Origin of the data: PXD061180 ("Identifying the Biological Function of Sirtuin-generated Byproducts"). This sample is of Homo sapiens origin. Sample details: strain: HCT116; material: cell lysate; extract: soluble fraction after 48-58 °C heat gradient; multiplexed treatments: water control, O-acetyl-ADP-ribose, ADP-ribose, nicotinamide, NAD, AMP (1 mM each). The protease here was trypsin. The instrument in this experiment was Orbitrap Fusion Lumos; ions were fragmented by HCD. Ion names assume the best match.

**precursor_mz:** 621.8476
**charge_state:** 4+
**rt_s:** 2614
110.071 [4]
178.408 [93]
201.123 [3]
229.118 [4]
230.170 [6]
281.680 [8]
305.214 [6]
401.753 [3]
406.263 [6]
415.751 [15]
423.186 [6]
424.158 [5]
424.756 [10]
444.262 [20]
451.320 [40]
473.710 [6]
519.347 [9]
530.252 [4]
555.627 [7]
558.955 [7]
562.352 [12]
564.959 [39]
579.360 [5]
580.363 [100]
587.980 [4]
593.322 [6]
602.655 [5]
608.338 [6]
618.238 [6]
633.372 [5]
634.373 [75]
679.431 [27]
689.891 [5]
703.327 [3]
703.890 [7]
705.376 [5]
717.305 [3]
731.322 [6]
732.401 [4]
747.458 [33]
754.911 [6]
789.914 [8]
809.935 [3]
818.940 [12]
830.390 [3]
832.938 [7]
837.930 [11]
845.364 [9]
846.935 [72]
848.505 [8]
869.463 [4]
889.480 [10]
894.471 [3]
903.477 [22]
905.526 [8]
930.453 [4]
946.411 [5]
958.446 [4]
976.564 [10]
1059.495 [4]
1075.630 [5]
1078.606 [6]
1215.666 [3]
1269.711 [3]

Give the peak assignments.
451.320 (y1) | 580.363 (y2) | 679.431 (y3) | 1078.606 (y7) | 1215.666 (y8) | 608.338 (y8++) | 705.376 (y10++) | 754.911 (y11++) | 818.940 (y13++) | 869.463 (y14++) | 406.263 (b1) | 519.347 (b2) | 634.373 (b3) | 747.458 (b4) | 848.505 (b5) | 905.526 (b6) | 976.564 (b7) | 1075.630 (b8) | 1269.711 (b10) | 703.890 (b11++) | 732.401 (b12++) | 789.914 (b13++) | 846.935 (b14++) | 564.959 (b14+++) | 903.477 (b15++) | 602.655 (b15+++) | 562.352 (y2-H2O) | 281.680 (y2-H2O++) | 809.935 (y13-H2O++) | 837.930 (b14-H2O++) | 894.471 (b15-H2O++) | 201.123 (LD-CO internal) | 229.118 (LD internal) | 424.158 (HGDN internal) | 110.071 (immonium H) | 305.214 (whole tag)

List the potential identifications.
[+304.2071]-TLDLTGAVGHHGDNLVEK[+304.2071] (0.99)

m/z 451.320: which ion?
What appears at m/z 451.320 is y1, namely the last residue (K), charge 1+.

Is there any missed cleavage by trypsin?
No missed sites.